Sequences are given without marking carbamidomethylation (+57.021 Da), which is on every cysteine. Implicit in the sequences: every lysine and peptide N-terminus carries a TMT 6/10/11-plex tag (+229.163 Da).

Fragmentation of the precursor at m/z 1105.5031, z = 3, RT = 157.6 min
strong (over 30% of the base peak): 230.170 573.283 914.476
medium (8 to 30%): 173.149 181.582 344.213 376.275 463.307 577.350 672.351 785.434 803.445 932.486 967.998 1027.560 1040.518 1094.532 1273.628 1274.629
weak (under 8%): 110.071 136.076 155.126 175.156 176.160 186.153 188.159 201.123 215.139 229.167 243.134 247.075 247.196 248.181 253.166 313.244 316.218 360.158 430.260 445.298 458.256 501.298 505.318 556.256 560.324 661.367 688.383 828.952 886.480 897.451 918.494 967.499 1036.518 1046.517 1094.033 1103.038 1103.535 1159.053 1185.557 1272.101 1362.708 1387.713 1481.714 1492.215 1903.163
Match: NNDVLEIMDIIRYDS[Phospho]S[Phospho]DEPENSK
Conf.: 0.90
Could also be: NNDVLEIMDIIRY[Phospho]DSS[Phospho]DEPENSK, 0.05; NNDVLEIMDIIRY[Phospho]DS[Phospho]SDEPENSK, 0.05
Localization is not certain.
Formula: C128[13C]8H220N32[15N]2O55P2S; Calculated monoisotopic mass: 3313.4868 Da; Error: +0.2 ppm; Intensity explained: 74%; Bond coverage: 14 of 22; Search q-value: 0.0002; Source protein: DnaJ protein, putative (PF3D7_0220100, O96276); Residues: 553-575; Neutral mass: 3313.487 Da
Explained peaks (first sequence):
| m/z | ion |
|---|---|
| 230.170 | whole tag |
| 573.283 | b(3) |
| 914.476 | b(6) |
| 376.275 | y(1) |
| 672.351 | b(4) |
| 803.445 | y(5) |
| 785.434 | b(5) |
| 344.213 | b(1) |
| 1274.629 | b(9)+i |
| 1273.628 | b(9) |
| 463.307 | y(2) |
| 577.350 | y(3) |
| 1027.560 | b(7) |
| 967.998 | b(14)^2+i |
| 932.486 | y(6) |
| 316.218 | a(1) |
| 458.256 | b(2) |
| 243.134 | internal LE |
| 967.499 | b(14)^2 |
| 360.158 | internal IMD |
| 430.260 | a(2) |
| 556.256 | b(3)-17 |
| 136.076 | immonium Y |
| 897.451 | b(6)-17 |
| 886.480 | a(6) |
| 445.298 | y(2)-18 |
| 560.324 | y(3)-17 |
| 215.139 | internal LE-28 |
| 688.383 | y(4)-18 |
| 247.075 | internal MD |

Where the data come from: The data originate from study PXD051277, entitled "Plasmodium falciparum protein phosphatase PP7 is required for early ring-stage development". The biological material was derived from Plasmodium falciparum 3D7. Sample conditions: strain: 3D7 DiCre PP7-HA:loxP; material: schizonts (saponin-lysed parasite pellet); medium: RPMI 1640 with Albumax II in human erythrocytes; extract: SMOAC phosphopeptide enrichment, basic reversed-phase fractionation; tmt channels: vehicle (DMSO) vs rapamycin-induced PP7 disruption, 5 each; fraction: fraction 4. Digestion was done with trypsin. How were the spectra acquired? On Orbitrap Eclipse, using HCD.